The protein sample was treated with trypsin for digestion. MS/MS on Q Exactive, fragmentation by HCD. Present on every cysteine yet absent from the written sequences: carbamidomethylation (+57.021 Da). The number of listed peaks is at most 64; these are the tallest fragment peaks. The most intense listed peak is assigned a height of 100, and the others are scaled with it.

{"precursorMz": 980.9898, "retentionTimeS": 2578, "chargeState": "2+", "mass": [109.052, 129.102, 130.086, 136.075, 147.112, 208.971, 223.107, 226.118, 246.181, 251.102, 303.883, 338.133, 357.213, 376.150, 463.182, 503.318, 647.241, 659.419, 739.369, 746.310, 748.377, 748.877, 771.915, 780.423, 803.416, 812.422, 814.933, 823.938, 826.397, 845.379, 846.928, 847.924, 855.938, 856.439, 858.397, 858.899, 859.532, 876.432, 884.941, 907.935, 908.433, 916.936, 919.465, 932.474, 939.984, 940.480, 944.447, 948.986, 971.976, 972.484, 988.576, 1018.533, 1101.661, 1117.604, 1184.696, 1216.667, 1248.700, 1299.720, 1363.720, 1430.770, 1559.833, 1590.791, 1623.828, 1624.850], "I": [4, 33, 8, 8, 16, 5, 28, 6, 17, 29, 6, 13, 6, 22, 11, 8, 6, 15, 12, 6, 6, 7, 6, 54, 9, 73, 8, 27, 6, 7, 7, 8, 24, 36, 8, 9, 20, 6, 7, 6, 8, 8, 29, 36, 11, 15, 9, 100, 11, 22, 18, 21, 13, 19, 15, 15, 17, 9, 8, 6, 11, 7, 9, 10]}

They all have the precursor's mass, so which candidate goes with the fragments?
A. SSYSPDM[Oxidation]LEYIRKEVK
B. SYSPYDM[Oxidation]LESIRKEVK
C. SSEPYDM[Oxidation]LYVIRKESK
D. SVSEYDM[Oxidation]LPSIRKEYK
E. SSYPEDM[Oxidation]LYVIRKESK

Answer: B
The counts of b and y ions that match are 9 for A, 16 for B, 3 for C, 3 for D and 6 for E.

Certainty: 99%
Peaks accounted for: y1-H2O (129.102), y1-NH3 (130.086), Imm-Y (136.075), y1 (147.112), a2 (223.107), y2 (246.181), b2 (251.102), b3 (338.133), y3-H2O (357.213), PYD internal (376.150), SPYD internal (463.182), y4 (503.318), y5 (659.419), y13-CH4SO 2+ (780.423), y13-H2O 2+ (803.416), y13 2+ (812.422), y14-CH4SO 2+ (823.938), y14-H2O 2+ (846.928), y14 2+ (855.938), y14 2+ isotope (856.439), b14 2+ (858.397), b14 2+ isotope (858.899), y7 (859.532), b15 2+ (907.935), b15 2+ isotope (908.433), precursor-CH4SO 2+ (948.986), precursor-H2O 2+ (971.976), precursor-H2O 2+ isotope (972.484), y8 (988.576), y9 (1101.661), y10-CH4SO (1184.696), y10 (1248.700), y11-CH4SO (1299.720), y11 (1363.720), y13-CH4SO (1559.833), y13 (1623.828)